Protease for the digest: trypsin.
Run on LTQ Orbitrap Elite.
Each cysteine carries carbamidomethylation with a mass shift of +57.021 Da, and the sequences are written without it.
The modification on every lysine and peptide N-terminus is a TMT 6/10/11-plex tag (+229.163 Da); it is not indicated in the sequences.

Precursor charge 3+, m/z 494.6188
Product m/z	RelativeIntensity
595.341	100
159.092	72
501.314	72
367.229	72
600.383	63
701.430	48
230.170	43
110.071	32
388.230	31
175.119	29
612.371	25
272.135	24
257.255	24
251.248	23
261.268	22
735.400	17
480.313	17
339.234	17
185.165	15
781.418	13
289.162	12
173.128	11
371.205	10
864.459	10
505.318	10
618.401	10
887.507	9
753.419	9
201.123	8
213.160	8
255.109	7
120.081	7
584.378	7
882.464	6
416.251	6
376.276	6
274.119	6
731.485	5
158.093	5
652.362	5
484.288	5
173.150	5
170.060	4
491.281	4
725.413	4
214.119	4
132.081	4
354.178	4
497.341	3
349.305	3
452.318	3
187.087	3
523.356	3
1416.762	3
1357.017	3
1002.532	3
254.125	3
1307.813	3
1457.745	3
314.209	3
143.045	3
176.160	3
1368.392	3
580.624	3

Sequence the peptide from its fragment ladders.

The precursor sits at m/z 494.6188 with charge 3+, so the neutral mass is 1480.835 Da.

The y series is read from the C-terminus and starts from water plus a proton (19.018):
y1 175.119: +156.101 = R
y2 289.162: +114.043 = N
y3 388.230: +99.068 = V
y4 501.314: +113.084 = L/I
y5 600.383: +99.069 = V
y6 701.430: +101.047 = T
y7 887.507: +186.077 = W
y8 1002.532: +115.025 = D
Final y -> MH+: 479.31 = a gap that could be H + L/I, after taking off the terminal +229.16

The b series is read from the N-terminus and starts from a proton (1.007):
b1 367.229: +366.222 = H with the terminal +229.16
b2 480.313: +113.084 = L/I
b3 595.341: +115.028 = D
b4 781.418: +186.077 = W
b5 882.464: +101.046 = T

We match the spectrum to HIDWTVLVNR, calculated mass 1480.835 Da. The steps do not tell L from I, so the letters chosen there are not shown by the ladders.

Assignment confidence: 0.99
Peak identities: Imm-H at 110.071, y1-NH3 at 158.093, Imm-W at 159.092, TV-CO internal at 173.128, y1 at 175.119, VL-CO internal at 185.165, TV internal at 201.123, VL internal at 213.160, VN internal at 214.119, tag ion at 230.170, y2-NH3 at 272.135, y2 at 289.162, TVL internal at 314.209, a1 at 339.234, b1 at 367.229, y3-NH3 at 371.205, y3 at 388.230, a2 at 452.318, b2 at 480.313, y4-NH3 at 484.288, y4 at 501.314, b3 at 595.341, y5 at 600.383, y6 at 701.430, a4 at 753.419, b4 at 781.418, b5-H2O at 864.459, b5 at 882.464, y7 at 887.507, y8 at 1002.532